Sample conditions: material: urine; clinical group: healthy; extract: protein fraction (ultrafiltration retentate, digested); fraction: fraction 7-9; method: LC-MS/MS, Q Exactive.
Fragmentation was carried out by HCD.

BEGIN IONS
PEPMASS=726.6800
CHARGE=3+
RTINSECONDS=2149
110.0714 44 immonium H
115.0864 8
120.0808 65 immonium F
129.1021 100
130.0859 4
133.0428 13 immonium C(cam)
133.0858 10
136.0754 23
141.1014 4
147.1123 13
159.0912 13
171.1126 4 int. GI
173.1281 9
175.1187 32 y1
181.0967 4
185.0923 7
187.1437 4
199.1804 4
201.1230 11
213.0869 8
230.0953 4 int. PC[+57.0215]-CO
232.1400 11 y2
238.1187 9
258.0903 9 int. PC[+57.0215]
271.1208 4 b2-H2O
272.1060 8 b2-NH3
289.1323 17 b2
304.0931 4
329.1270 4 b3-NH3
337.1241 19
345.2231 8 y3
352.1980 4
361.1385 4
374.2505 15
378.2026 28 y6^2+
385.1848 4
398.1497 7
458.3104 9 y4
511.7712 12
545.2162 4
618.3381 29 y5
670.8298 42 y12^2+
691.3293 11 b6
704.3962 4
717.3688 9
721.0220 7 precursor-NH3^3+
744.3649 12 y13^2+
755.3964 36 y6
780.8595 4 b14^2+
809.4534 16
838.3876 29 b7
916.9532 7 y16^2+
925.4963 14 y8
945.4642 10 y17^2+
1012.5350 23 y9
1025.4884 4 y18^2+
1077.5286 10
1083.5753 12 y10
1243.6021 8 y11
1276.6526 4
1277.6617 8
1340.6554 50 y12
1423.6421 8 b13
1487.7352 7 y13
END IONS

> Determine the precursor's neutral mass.
2177.018 Da [(m/z − 1.00728) × 3].

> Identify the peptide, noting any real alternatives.
KC[+57.0215]GPTFFPC[+57.0215]ASGIHC[+57.0215]IIGR
Assignment confidence: fairly high, 90%

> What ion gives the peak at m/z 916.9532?
The ion at m/z 916.9532 is y16^2+, corresponding to the last 16 residues (PTFFPCASGIHCIIGR), charge 2+.